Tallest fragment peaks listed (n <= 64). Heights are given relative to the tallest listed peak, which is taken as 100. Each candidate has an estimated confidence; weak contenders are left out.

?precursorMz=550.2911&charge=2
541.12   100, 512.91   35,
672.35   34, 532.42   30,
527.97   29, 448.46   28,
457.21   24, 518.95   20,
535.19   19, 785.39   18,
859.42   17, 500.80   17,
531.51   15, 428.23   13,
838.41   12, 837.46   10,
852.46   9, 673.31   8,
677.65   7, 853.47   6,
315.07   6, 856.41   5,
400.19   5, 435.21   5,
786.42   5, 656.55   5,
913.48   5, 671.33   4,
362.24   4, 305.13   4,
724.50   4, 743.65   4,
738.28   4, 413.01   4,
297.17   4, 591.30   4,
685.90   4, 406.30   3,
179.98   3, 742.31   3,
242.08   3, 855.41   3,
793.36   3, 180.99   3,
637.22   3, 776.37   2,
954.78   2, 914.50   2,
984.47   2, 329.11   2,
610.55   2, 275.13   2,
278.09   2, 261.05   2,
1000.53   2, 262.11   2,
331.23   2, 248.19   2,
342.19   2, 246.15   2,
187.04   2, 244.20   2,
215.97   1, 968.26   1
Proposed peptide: VSQLYM[Oxidation]NPK[Label:2H(4)], 99%
Mods: oxidation on M6 and a SILAC label on K9
Formula: C48H74[2H]4N12O15S
Error: -0.4 ppm
Intensity explained: 47%
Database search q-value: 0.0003
Species: Homo sapiens
Neutral mass: 1098.568 Da
Peak labels:
248.19: y2
362.24: y3
672.35: y5
785.39: y6
913.48: y7
457.21: y7^2
1000.53: y8
500.80: y8^2
187.04: b2
315.07: b3
428.23: b4
591.30: b5
738.28: b6
852.46: b7
297.17: b3-H2O
400.19: a4
541.12: precursor-H2O^2
673.31: y5 M+1
786.42: y6 M+1
853.47: b7 M+1
914.50: y7 M+1

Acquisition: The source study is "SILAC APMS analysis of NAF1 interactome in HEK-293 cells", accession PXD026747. The sample material stems from Homo sapiens. Conditions of this sample: strain: Flp-In T-REx 293; material: cells; time: 3 h induction. Protease: trypsin. Tandem mass spectra were obtained on LTQ Orbitrap Elite. MS2 resolution: low (0.5 m/z tolerance).